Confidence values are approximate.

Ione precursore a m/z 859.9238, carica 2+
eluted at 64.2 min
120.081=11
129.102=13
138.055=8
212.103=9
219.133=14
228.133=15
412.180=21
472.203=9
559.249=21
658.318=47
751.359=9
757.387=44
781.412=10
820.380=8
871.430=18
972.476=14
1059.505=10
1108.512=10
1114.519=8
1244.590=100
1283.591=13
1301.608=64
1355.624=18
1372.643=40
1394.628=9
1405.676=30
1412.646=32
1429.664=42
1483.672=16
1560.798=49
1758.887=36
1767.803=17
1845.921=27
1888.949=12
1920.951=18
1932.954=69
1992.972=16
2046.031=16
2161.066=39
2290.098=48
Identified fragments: 120.081 = imm. F, 212.103 = b2+, 219.133 = y2+, 412.180 = b4+, 559.249 = b5+, 658.318 = b6+, 757.387 = b7+, 871.430 = b8+, 972.476 = b9+, 1059.505 = b10+, 1244.590 = b12+, 1283.591 = b13-H2O+, 1301.608 = b13+, 1355.624 = b14-NH3+, 1372.643 = b14+, 1412.646 = b15-NH3+, 1429.664 = b15+, 1483.672 = b16-NH3+
Proposed sequence: NPAEFVVNTSNAGAGALS
Est. probability: 98%
PTMs: none; Calculated mass: 1717.8271 Da; Mass error: +3.4 ppm; Bonds covered: 13 of 17; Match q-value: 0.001; Protein match: Filamin-A (FLNA, P21333); Residues: 2446-2463; Protein's organism: Homo sapiens

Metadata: Derived from Homo sapiens. No enzymatic digestion preceded the measurement of these peptides. Source instrument: Orbitrap Fusion Lumos.